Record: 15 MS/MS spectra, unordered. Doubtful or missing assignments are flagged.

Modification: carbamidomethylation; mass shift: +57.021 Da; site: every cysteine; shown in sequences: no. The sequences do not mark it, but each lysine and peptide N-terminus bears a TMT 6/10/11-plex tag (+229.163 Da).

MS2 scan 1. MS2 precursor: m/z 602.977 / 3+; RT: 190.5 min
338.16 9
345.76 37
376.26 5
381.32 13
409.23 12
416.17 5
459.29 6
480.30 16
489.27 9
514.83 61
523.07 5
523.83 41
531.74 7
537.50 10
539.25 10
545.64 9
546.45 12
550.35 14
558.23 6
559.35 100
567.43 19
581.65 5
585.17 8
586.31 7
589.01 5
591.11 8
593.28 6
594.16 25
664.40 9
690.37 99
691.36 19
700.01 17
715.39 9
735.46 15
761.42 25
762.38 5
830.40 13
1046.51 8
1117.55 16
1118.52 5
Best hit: ADWLDSEAPLAAYR (confidence 0.99)
Calculated monoisotopic mass: 1805.9151 Da
Intensity explained: 80%
Residues the ladder does not order: A1-D2, W3-L4, Y13-R14
Assigned peaks: y2 = 338.16; y6++ = 345.76; y7++ = 381.32; y3 = 409.23; b2 = 416.17; b6++ = 459.29; y4 = 480.30; y9++ = 489.27; b7-H2O++ = 514.83; b7++ = 523.83; b8-H2O++ = 550.35; b8++ = 559.35; y5 = 593.28; b10++ = 664.40; y6 = 690.37; y6 M+1 = 691.36; b11++ = 700.01; b4 = 715.39; b12++ = 735.46; y7 = 761.42; y7 M+1 = 762.38; b5 = 830.40; b7 = 1046.51; b8 = 1117.55; b8 M+1 = 1118.52

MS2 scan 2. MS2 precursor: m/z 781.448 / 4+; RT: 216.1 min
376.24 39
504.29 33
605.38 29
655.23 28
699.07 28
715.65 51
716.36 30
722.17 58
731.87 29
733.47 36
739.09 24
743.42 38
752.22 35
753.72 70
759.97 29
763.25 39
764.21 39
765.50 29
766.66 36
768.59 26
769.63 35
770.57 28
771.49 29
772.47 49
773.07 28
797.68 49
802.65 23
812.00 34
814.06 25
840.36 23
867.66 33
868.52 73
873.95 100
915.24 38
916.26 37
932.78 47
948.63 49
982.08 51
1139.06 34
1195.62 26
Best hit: LSPRPTAAELEEVLQVNSLIQTQK (confidence 0.90)
Calculated monoisotopic mass: 3121.7753 Da
Intensity explained: 26%
Residues the ladder does not order: L1-V13, N17-L19
Assigned peaks: y1 = 376.24; y2 = 504.29; y3 = 605.38; y4 = 733.47; b13++ = 812.00; b14++ = 868.52; b15++ = 932.78; b16++ = 982.08; b19++ = 1139.06; b20++ = 1195.62

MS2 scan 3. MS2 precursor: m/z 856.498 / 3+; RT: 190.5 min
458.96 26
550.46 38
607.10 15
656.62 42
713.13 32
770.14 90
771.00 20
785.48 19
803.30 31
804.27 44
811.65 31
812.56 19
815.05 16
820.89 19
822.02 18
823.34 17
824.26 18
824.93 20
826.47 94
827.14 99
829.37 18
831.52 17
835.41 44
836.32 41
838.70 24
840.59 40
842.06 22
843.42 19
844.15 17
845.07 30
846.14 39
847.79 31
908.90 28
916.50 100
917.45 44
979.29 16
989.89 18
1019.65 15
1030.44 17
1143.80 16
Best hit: LIRDGSIDLVINLPNNNTK (confidence 0.90)
Calculated monoisotopic mass: 2566.4848 Da
Intensity explained: 38%
Residues the ladder does not order: L1-D8, P14-K19
Assigned peaks: y6++ = 458.96; b8++ = 550.46; b9++ = 607.10; b10++ = 656.62; b11++ = 713.13; b12++ = 770.14; b13++ = 826.47; y6 = 916.50; y6 M+1 = 917.45; y8 = 1143.80

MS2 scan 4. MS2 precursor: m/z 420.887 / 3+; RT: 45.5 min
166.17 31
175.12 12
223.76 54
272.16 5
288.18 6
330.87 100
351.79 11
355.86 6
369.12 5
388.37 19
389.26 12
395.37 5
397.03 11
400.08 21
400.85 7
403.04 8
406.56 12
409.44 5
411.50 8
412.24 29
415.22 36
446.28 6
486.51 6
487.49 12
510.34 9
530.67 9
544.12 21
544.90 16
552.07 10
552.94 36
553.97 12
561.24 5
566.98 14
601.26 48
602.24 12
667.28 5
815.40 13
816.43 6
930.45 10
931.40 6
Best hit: NAADVDDRR (confidence 0.99)
Calculated monoisotopic mass: 1259.6421 Da
Intensity explained: 55%
Residues the ladder does not order: N1-A2
Assigned peaks: y2++ = 166.17; y1 = 175.12; y3++ = 223.76; y4-H2O++ = 272.16; y5++ = 330.87; y6++ = 388.37; b2 = 415.22; y3 = 446.28; y4 = 561.24; b4 = 601.26; b4 M+1 = 602.24; b6 = 815.40; b6 M+1 = 816.43; b7 = 930.45; b7 M+1 = 931.40

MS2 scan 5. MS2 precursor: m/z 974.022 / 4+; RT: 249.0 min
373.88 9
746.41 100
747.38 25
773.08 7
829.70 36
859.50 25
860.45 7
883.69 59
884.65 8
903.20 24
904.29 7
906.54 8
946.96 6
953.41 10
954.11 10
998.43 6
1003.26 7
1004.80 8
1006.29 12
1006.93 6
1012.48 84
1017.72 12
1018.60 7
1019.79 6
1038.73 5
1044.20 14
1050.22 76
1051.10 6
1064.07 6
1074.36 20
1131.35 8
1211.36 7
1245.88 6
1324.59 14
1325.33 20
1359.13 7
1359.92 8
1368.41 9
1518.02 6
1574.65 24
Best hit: SPGVLAGRPFFDAIFTQLNCQVSWLLPEGSK (confidence 0.90)
Calculated monoisotopic mass: 3892.0751 Da
Intensity explained: 47%
Residues the ladder does not order: S1-A13, C20-V22, W24-L25, P27-K31
Assigned peaks: y5++ = 373.88; y5 = 746.41; y5 M+1 = 747.38; b13++ = 773.08; b14++ = 829.70; y6 = 859.50; y6 M+1 = 860.45; b15++ = 903.20; b16++ = 953.41; b17++ = 1017.72; b18++ = 1074.36; b19++ = 1131.35; y9 = 1245.88; b22++ = 1324.59; b23++ = 1368.41; b25++ = 1518.02; b26++ = 1574.65

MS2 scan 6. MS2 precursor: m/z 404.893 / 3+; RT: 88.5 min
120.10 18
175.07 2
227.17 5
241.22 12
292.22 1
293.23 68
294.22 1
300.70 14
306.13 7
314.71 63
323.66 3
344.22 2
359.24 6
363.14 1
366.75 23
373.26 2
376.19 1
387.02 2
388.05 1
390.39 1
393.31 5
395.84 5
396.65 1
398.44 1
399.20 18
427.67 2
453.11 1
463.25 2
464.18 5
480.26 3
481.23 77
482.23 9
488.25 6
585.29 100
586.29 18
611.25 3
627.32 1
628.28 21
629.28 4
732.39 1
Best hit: NHFPEALR (confidence 0.99)
Calculated monoisotopic mass: 1211.6614 Da
Intensity explained: 87%
Residues the ladder does not order: N1-H2, A6-R8
Assigned peaks: immonium F = 120.10; b2++ = 241.22; y5++ = 293.23; b3++ = 314.71; y3 = 359.24; y6++ = 366.75; prec-H2O+++ = 399.20; b2-NH3 = 464.18; b2 = 481.23; b2 M+1 = 482.23; y4 = 488.25; y5 = 585.29; y5 M+1 = 586.29; b3-NH3 = 611.25; b3 = 628.28; b3 M+1 = 629.28; y6 = 732.39

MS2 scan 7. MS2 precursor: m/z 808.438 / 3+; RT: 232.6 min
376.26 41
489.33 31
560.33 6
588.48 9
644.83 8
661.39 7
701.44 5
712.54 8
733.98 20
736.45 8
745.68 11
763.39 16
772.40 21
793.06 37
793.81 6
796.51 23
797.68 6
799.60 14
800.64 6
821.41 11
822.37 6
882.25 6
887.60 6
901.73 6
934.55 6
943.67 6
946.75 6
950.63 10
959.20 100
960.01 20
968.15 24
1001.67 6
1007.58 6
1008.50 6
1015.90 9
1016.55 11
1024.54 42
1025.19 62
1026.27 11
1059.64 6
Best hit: AGGTGEMTQLLNSLCTAIK (confidence 0.90)
Calculated monoisotopic mass: 2422.2966 Da
Intensity explained: 53%
Residues the ladder does not order: A1-L10, N12-L14
Assigned peaks: y1 = 376.26; y2 = 489.33; y3 = 560.33; b10++ = 588.48; b11++ = 644.83; y4 = 661.39; b13-H2O++ or y11-H2O++ = 736.45; y11++ or b13++ = 745.68; b14-H2O++ = 793.06; y5 = 821.41; y5 M+1 = 822.37; b15++ = 882.25; b17-H2O++ = 959.20; b17++ = 968.15; b18++ = 1024.54

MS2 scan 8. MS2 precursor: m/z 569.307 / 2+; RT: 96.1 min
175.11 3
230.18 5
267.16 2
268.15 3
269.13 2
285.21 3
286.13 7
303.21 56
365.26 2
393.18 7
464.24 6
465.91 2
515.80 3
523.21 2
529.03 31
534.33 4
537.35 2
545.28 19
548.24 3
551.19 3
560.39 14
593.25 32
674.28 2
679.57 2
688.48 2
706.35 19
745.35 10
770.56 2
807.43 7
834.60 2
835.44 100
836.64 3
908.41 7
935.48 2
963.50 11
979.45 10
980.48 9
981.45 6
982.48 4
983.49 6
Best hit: YAELEQR (confidence 0.99)
Calculated monoisotopic mass: 1136.6029 Da
Intensity explained: 73%
Residues the ladder does not order: none
Assigned peaks: y1 = 175.11; y2-H2O = 285.21; y2-NH3 = 286.13; y2 = 303.21; a1 = 365.26; b1 = 393.18; b2 = 464.24; y4 = 545.28; prec-H2O++ = 560.39; b3 = 593.25; y5 = 674.28; b4 = 706.35; y6 = 745.35; a5 = 807.43; b5 = 835.44; b5 M+1 = 836.64; b6 = 963.50

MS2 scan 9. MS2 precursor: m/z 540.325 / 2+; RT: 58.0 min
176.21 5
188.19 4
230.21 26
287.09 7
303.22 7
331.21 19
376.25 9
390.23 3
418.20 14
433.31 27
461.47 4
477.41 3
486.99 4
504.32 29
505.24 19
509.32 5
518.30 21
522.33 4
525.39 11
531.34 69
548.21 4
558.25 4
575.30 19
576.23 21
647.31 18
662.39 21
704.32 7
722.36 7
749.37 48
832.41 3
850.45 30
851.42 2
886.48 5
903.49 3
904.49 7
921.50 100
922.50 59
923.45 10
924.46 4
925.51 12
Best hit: TSSAAGK (confidence 0.99)
Calculated monoisotopic mass: 1078.6388 Da
Intensity explained: 50%
Residues the ladder does not order: none
Assigned peaks: a1 = 303.22; b1 = 331.21; y1 = 376.25; a2 = 390.23; b2 = 418.20; y2 = 433.31; y3 = 504.32; b3 = 505.24; prec-H2O++ = 531.34; a4 = 548.21; y4 = 575.30; b4 = 576.23; b5 = 647.31; y5 = 662.39; b6 = 704.32; y6 = 749.37

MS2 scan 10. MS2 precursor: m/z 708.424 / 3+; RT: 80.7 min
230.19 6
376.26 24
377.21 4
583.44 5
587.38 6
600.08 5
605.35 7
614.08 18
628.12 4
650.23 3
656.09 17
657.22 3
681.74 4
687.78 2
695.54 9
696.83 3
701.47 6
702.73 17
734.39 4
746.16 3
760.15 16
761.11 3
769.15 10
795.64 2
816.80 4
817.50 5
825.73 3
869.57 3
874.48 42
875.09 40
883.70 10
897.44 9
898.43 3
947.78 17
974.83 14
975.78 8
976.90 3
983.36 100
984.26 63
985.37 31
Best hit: KNPAKYENDK (confidence 0.99)
Calculated monoisotopic mass: 2122.2558 Da
Intensity explained: 34%
Residues the ladder does not order: P3-A4, N8-D9
Assigned peaks: y1 = 376.26; y1 M+1 = 377.21; b1 = 587.38; y3 = 605.35; b5++ = 614.08; y6++ = 628.12; b6++ = 695.54; b2 = 701.47; prec-H2O+++ = 702.73; y4 = 734.39; b7++ = 760.15; y9++ = 769.15; b4 = 869.57; b9++ = 874.48; y5 = 897.44; y5 M+1 = 898.43

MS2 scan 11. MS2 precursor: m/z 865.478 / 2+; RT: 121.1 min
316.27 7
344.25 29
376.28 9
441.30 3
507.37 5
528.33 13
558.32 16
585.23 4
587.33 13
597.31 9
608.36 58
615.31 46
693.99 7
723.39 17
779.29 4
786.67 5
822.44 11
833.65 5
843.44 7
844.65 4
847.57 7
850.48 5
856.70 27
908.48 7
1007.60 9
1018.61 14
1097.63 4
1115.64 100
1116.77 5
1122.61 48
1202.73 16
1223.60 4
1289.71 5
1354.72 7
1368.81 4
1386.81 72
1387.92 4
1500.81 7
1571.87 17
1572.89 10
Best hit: NPSSPPVVDTMK (confidence 0.99)
Calculated monoisotopic mass: 1728.9486 Da
Intensity explained: 88%
Residues the ladder does not order: P6-V7
Assigned peaks: a1 = 316.27; b1 = 344.25; y1 = 376.28; b2 = 441.30; y2 = 507.37; b3 = 528.33; y8++ = 558.32; a4 = 587.33; b4-H2O = 597.31; y3 = 608.36; b4 = 615.31; y11++ = 693.99; y4 = 723.39; y5 = 822.44; prec-H2O++ = 856.70; b7 = 908.48; b8 = 1007.60; y7 = 1018.61; y8-H2O = 1097.63; y8 = 1115.64; y8 M+1 = 1116.77; b9 = 1122.61; y9 = 1202.73; b10 = 1223.60; y10 = 1289.71; b11 = 1354.72; y11-H2O = 1368.81; y11 = 1386.81; y11 M+1 = 1387.92

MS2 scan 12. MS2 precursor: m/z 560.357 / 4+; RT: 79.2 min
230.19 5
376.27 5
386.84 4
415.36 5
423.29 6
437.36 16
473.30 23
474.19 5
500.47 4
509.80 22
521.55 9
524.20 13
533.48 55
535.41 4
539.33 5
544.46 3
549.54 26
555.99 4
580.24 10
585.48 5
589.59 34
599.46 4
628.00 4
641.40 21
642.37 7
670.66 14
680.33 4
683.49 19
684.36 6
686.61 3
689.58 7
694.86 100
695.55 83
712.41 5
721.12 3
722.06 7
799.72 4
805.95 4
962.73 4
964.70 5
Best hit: GQKTPAQKAPAPK (confidence 0.99)
Calculated monoisotopic mass: 2237.4031 Da
Intensity explained: 45%
Residues the ladder does not order: G1-Q2, P5-A6
Assigned peaks: y1 = 376.27; b3++ = 386.84; b2 = 415.36; b4++ = 437.36; y2 = 473.30; y2 M+1 = 474.19; b8+++ = 509.80; b6++ = 521.55; b9+++ = 533.48; y6++ = 535.41; y3 = 544.46; prec-H2O++++ = 555.99; b7++ = 585.48; b11+++ = 589.59; y7++ = 599.46; y4 = 641.40; y4 M+1 = 642.37; y9++ = 683.49; y5 = 712.41; b9++ = 799.72

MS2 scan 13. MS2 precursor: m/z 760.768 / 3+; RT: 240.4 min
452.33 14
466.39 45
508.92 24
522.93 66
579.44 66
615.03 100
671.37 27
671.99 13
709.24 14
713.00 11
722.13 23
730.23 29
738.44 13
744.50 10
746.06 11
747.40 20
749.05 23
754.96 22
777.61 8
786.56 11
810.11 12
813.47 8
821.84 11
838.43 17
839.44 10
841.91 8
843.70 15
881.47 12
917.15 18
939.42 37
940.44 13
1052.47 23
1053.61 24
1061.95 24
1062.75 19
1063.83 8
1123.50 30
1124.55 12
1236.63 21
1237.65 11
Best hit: VKNMIIALTENFLCR (confidence 0.99)
Calculated monoisotopic mass: 2279.2900 Da
Intensity explained: 71%
Residues the ladder does not order: V1-M4, L13-C14
Assigned peaks: b4++ = 466.39; b5++ = 522.93; b6++ = 579.44; b7++ = 615.03; b8++ = 671.37; y5 = 709.24; b9-H2O++ = 713.00; b9++ = 722.13; prec-H2O+++ = 754.96; b10-H2O++ = 777.61; b10++ = 786.56; y6 = 838.43; y6 M+1 = 839.44; b11++ = 843.70; b12++ = 917.15; y7 = 939.42; y7 M+1 = 940.44; y8 = 1052.47; b14++ = 1053.61; y9 = 1123.50; y9 M+1 = 1124.55; y10 = 1236.63; y10 M+1 = 1237.65

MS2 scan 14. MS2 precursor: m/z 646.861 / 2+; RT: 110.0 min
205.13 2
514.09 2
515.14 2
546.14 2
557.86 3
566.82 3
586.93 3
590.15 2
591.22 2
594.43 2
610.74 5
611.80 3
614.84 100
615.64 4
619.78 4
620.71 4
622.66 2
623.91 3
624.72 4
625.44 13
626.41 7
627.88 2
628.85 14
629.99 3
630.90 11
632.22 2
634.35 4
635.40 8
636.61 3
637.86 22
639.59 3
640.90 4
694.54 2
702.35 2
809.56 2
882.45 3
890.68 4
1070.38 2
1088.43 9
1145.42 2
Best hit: VVNIASTM(+15.99)GR (confidence 0.60)
Assigned peaks: prec-H2O++ = 637.86

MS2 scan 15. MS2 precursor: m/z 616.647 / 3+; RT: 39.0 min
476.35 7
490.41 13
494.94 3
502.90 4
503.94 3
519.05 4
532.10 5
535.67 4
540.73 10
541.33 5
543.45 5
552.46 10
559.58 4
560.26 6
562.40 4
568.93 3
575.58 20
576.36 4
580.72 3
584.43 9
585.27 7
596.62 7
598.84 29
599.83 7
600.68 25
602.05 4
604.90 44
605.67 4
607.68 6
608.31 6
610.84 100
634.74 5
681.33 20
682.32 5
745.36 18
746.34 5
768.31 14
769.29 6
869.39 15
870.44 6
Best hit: AQATGSPHTSPTHGGGR (confidence 0.90)
Calculated monoisotopic mass: 1846.9237 Da
Intensity explained: 51%
Residues the ladder does not order: A1-S6, P7-H8, P11-R17
Assigned peaks: b8++ = 490.41; b9++ = 540.73; y11++ = 552.46; b10++ = 584.43; prec-H2O+++ = 610.84; y7 = 681.33; y7 M+1 = 682.32; b6 = 745.36; b6 M+1 = 746.34; y8 = 768.31; y8 M+1 = 769.29; y9 = 869.39; y9 M+1 = 870.44

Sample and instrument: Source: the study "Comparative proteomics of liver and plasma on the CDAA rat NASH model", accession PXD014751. Source species: Rattus norvegicus. Cleavage enzyme: trypsin. Instrument: Orbitrap Fusion Lumos; fragmentation: CID. Fragment m/z values are accurate only to about 0.5.